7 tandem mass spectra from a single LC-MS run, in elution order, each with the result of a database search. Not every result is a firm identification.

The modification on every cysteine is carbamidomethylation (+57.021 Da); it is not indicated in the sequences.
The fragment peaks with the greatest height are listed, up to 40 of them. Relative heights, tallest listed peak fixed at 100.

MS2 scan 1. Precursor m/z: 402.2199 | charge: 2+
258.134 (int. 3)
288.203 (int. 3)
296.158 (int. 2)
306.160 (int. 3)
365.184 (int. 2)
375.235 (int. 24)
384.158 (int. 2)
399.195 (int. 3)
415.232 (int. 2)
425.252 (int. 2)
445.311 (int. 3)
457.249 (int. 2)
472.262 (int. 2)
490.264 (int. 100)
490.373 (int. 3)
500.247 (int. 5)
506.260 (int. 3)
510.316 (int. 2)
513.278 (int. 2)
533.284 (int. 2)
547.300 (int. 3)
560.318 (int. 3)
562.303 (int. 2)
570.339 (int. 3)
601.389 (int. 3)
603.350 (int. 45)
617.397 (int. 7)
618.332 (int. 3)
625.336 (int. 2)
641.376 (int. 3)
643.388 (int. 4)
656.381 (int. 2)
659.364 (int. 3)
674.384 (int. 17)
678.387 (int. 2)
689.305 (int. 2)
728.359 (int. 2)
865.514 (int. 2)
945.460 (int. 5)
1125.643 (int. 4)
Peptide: EAIDSLR
Assignment confidence: 95%
PTMs: none
Molecular formula: C33H58N10O13
Precursor error: +8.4 ppm
Peak assignments:
y2 288.20
b3-H2O 296.16
y3 375.24
y4 490.26
y5 603.35
y6 674.38

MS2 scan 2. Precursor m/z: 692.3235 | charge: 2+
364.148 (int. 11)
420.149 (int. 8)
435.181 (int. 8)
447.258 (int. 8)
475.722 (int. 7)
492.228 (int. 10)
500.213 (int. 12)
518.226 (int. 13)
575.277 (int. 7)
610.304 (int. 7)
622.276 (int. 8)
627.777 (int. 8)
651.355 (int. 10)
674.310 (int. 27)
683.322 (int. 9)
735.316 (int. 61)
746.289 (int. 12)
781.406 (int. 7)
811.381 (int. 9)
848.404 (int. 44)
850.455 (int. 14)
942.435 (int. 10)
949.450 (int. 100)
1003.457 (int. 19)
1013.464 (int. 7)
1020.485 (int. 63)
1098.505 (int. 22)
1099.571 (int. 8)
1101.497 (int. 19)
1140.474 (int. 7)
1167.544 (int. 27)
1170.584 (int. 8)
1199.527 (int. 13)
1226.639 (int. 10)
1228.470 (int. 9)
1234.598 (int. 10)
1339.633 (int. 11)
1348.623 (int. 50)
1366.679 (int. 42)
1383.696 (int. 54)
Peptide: ESFATLNETDEK
Assignment confidence: 98%
PTMs: none
Molecular formula: C58H90N14O25
Precursor error: +8.9 ppm
Peak assignments:
b3 364.15
b4 435.18
y4 492.23
b5-H2O 518.23
y10-H2O²⁺ 575.28
parent-H2O²⁺ 683.32
y6 735.32
y7 848.40
y8 949.45
y9-NH3 1003.46
y9 1020.49
y10 1167.54

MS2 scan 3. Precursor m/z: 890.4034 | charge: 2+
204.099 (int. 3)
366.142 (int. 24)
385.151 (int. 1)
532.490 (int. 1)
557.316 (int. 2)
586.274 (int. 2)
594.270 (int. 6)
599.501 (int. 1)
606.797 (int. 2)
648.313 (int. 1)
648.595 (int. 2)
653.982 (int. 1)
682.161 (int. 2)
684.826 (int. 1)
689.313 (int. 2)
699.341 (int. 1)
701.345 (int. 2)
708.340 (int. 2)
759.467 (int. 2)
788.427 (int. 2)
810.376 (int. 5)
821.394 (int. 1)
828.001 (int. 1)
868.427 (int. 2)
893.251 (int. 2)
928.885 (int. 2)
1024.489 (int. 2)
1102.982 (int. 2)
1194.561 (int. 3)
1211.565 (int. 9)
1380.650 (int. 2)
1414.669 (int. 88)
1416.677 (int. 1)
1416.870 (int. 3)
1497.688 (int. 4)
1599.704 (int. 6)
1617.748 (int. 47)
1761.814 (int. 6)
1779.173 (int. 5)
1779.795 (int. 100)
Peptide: no reliable match

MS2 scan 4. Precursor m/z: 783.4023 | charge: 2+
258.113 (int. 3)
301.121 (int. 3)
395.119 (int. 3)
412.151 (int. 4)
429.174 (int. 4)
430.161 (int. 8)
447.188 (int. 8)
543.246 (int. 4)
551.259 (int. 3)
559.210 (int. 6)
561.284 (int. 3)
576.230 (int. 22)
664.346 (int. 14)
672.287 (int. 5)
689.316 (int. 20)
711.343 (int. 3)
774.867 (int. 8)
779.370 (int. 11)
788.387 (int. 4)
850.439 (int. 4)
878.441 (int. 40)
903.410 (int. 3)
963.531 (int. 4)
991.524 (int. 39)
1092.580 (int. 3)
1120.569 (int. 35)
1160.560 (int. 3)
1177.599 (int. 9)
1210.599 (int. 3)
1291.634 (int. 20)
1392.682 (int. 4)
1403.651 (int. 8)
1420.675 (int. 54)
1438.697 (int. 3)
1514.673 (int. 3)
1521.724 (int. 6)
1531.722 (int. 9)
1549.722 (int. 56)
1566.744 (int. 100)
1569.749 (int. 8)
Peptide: no peptide assigned

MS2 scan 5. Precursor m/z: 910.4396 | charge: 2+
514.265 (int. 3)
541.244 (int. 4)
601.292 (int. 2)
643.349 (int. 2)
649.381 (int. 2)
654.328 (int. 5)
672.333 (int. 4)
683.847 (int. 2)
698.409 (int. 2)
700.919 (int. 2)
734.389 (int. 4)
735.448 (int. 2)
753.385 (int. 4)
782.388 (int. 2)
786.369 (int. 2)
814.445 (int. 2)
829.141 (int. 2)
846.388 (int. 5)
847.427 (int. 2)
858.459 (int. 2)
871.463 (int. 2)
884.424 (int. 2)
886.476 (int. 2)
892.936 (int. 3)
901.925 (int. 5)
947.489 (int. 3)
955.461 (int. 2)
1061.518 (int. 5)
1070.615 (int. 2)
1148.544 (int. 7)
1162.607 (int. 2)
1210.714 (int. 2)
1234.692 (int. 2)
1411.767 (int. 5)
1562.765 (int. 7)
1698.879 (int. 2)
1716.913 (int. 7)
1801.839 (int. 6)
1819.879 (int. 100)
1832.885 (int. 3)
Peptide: EQGPFLSDVNETQEVK
Assignment confidence: 90%
PTMs: none
Molecular formula: C78H122N20O30
Precursor error: +0.6 ppm
Peak assignments:
b5-H2O 541.24
b6-H2O 654.33
b6 672.33
y13²⁺ 753.39
y7 847.43
parent-NH3²⁺ 901.93
b9-H2O 955.46
y9 1061.52
y10 1148.54
y14 1562.77
parent 1819.88

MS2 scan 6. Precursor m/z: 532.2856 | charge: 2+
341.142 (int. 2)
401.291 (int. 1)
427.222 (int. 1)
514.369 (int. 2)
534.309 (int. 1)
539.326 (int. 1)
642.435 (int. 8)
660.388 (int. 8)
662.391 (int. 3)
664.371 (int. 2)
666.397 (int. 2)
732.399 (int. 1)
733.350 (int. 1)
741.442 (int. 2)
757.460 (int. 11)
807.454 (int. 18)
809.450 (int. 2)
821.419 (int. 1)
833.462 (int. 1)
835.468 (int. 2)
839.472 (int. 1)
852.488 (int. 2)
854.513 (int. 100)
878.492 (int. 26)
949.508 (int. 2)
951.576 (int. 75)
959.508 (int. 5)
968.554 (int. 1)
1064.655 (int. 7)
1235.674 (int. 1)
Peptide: NAAFQPFLR
Assignment confidence: 65%
Peak assignments:
y5 660.39
y6 807.45
y7 878.49
y8 949.51
Likely also present: LPPDQILLR (2+, m/z 532.83): y4 514.37, b6 664.37, y6 757.46, y7 854.51

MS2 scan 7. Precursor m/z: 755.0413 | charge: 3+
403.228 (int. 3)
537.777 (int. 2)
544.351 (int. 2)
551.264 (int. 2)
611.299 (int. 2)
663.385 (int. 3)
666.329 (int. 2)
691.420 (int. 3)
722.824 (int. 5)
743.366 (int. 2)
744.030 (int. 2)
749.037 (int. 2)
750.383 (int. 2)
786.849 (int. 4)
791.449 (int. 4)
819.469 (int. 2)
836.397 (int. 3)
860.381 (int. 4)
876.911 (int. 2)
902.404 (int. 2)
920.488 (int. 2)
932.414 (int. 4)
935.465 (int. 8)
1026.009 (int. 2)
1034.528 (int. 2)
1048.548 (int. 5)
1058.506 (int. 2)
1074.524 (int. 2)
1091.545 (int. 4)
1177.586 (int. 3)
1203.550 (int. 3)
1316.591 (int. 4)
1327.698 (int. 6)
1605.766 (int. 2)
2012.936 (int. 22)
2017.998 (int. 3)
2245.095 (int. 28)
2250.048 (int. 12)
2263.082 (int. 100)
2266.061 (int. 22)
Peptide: no reliable match

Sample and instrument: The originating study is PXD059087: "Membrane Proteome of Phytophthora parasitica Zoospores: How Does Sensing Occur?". The sample was sourced from Phytophthora nicotianae. Recorded for this sample: material: zoospore flagella membrane fraction; time: zoospore stage; medium: V8 liquid medium, then 2% water agar for 7 days, zoospores released in water; extract: membrane-enriched (Mem-PER), SDS-PAGE gel band in-gel tryptic digest. Enzymatic digestion was performed using trypsin. Instrument = timsTOF Pro.